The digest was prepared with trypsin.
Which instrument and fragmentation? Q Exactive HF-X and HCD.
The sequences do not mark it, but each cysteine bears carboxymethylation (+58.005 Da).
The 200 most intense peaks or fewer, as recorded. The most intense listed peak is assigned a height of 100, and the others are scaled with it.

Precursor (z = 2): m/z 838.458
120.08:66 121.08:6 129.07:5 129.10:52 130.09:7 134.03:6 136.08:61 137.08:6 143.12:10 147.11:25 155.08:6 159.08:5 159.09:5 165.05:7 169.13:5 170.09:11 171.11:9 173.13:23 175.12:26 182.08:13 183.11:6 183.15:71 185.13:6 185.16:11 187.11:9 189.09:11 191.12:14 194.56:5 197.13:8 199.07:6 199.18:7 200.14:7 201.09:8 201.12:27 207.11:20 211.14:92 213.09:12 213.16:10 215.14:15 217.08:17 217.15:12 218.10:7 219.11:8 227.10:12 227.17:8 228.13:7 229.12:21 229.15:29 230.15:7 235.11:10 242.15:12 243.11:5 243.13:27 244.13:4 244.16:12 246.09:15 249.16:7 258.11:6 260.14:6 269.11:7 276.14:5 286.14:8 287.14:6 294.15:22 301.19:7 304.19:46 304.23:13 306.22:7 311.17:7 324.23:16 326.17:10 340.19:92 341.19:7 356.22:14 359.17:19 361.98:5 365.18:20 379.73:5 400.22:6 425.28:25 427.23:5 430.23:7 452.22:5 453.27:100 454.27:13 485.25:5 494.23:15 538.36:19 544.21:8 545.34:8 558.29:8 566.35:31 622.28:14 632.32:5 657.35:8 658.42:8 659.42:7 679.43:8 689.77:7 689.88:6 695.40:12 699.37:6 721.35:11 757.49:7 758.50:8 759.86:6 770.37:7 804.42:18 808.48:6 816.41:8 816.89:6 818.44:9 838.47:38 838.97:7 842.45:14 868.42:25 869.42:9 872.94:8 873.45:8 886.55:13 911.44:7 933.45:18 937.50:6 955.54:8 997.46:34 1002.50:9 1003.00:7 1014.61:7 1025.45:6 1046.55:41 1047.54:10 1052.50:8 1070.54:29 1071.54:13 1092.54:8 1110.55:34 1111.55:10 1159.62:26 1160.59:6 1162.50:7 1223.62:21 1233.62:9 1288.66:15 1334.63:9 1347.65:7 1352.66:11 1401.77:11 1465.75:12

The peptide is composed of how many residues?
The peptide is 14 residues long.

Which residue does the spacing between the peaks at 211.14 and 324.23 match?
Subtraction gives 113.09, which matches the residue mass of leucine or isoleucine (L/I) (113.08).

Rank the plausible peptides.
LPLEILEFVQEAM[Oxidation]K [0.90]

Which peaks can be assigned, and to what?
Imm-F at 120.08, Imm-F 13C at 121.08, y_1-H2O at 129.10, y_1-NH3 at 130.09, y_1 at 147.11, a_2 at 183.15, b_2 at 211.14, y_2-H2O at 276.14, y_2 at 294.15, y_3-CH4SO at 301.19, b_3-H2O at 306.22, b_3 at 324.23, int. PLE at 340.19, int. PLE 13C at 341.19, int. LEI at 356.22, y_3 at 365.18, a_4 at 425.28, y_4-CH4SO at 430.23, b_4 at 453.27, b_4 13C at 454.27, y_4 at 494.23, a_5 at 538.36, y_5-CH4SO at 558.29, b_5 at 566.35, y_5 at 622.28, b_6 at 679.43, int. PLEILE at 695.40, y_6 at 721.35, b_7 at 808.48, y_7 at 868.42, y_7 13C at 869.42, b_8 at 955.54, y_8 at 997.46, y_9-CH4SO at 1046.55, y_9-H2O at 1092.54, y_9 at 1110.55, y_9 13C at 1111.55, y_10-CH4SO at 1159.62, y_10 at 1223.62, y_11 at 1352.66, y_12-CH4SO at 1401.77, y_12 at 1465.75